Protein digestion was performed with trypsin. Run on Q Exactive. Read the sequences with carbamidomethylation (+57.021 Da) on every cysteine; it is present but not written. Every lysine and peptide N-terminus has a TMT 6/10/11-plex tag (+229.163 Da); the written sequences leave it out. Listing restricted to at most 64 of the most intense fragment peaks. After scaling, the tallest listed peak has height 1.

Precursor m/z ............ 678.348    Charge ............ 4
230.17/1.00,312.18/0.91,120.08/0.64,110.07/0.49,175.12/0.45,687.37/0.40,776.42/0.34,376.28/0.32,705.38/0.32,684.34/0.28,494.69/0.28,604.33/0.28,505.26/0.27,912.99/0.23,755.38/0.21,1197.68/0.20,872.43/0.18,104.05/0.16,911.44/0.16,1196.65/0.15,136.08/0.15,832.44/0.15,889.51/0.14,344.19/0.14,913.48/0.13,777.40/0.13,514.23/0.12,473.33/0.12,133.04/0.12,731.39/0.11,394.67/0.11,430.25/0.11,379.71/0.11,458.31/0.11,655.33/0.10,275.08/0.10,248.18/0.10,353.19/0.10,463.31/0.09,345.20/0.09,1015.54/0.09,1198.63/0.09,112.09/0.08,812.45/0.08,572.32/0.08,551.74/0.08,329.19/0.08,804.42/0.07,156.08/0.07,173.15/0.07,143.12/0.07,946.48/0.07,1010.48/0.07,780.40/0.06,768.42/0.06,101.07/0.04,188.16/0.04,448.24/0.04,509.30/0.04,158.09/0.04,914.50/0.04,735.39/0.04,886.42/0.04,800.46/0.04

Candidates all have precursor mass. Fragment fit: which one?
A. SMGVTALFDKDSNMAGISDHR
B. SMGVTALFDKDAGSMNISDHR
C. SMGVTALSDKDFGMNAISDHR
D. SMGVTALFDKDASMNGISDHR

A
Matched ions (b and y): 16 for A, 12 for B, 10 for C and 13 for D.

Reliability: 0.99
Interpreted peaks:
104.05 imm M
110.07 imm H
112.09 imm R-NH3
120.08 imm F
158.09 y1-NH3
175.12 y1
230.17 whole tag
312.18 y2
448.24 b2
505.26 b3
514.23 y4
604.33 b4
684.34 y6
687.37 b5-H2O
705.38 b5
735.39 int(FDKD)
755.38 y7
776.42 b6
780.40 y12^2
812.45 b11^2
886.42 y8
889.51 b7
911.44 y14^2
912.99 b13^2